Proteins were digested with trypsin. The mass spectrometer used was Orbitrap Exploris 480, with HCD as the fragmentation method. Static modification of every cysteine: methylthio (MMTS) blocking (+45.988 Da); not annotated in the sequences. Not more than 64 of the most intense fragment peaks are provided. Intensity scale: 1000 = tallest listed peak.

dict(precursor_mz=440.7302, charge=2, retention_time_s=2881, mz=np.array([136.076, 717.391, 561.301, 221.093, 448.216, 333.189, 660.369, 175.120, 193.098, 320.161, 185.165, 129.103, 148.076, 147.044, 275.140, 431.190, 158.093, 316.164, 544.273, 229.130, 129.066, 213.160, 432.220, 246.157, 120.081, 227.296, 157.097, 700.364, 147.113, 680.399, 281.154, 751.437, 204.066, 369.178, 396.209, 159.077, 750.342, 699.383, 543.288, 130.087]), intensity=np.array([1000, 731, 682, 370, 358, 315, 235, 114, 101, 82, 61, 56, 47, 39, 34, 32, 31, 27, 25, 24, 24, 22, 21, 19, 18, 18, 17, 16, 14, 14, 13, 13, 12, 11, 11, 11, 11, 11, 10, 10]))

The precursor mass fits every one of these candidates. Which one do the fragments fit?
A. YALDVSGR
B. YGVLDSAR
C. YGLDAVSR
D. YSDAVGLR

Candidate B.

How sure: 99%
Peak assignments: 129.103 [int GV-CO], 136.076 [immonium Y], 157.097 [int GV], 158.093 [y(1)-NH3], 159.077 [int SA], 175.120 [y(1)], 185.165 [int VL-CO], 193.098 [a(2)], 213.160 [int VL], 221.093 [b(2)], 229.130 [y(2)-NH3], 246.157 [y(2)], 281.154 [y(5)(2+)], 316.164 [y(3)-NH3], 320.161 [b(3)], 333.189 [y(3)], 431.190 [y(4)-NH3], 432.220 [precursor-NH3(2+)], 448.216 [y(4)], 543.288 [y(5)-H2O], 544.273 [y(5)-NH3], 561.301 [y(5)], 660.369 [y(6)], 699.383 [y(7)-H2O], 700.364 [y(7)-NH3], 717.391 [y(7)]